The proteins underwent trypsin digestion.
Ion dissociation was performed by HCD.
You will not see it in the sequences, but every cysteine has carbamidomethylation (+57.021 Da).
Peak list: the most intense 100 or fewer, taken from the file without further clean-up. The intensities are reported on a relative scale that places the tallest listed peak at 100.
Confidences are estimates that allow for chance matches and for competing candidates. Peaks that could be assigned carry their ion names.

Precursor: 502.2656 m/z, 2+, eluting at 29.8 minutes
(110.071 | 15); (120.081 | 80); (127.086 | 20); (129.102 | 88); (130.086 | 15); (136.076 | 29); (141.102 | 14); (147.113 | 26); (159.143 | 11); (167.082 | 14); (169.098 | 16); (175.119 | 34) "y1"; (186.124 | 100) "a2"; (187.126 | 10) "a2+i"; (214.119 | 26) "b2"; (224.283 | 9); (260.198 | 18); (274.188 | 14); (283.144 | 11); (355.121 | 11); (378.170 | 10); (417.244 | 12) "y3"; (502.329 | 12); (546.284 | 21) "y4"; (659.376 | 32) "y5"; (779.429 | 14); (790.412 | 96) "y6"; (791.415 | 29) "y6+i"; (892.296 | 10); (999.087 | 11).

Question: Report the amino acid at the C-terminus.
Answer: R, arginine.

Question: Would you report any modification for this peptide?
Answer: No, none to report.

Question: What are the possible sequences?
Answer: NVMIELER - very high, 99%

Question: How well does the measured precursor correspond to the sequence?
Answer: The computed m/z is 502.2657; the error is therefore -0.2 ppm.

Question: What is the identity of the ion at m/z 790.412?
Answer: Assignment for m/z 790.412: y6, i.e. the last 6 residues (MIELER), charge 1+.